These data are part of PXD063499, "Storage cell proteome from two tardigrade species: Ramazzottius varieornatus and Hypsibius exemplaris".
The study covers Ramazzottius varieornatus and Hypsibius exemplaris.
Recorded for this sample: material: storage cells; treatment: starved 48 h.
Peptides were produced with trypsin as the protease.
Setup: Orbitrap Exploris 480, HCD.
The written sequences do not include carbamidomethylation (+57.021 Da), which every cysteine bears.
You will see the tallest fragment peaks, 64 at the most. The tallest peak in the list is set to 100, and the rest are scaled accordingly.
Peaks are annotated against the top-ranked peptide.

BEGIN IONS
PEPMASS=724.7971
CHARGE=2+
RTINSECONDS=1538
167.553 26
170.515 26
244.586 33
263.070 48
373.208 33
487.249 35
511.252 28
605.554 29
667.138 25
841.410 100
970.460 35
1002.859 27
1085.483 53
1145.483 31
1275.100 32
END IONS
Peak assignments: 841.41: y7 | 1085.48: y9 | 263.07: b2 | 970.46: y8 | 487.25: y4 | 373.21: y3
Assignment: M(ox)DTDEPQENPEK - confident
Formula: C57H89N15O27S; Error: +1.6 ppm; Share of listed intensity explained: 54%; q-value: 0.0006; From protein: Heat shock protein 105 kDa (BV898_11030, A0A1W0WHV2); Protein positions: 581-592; Neutral mass: 1447.580 Da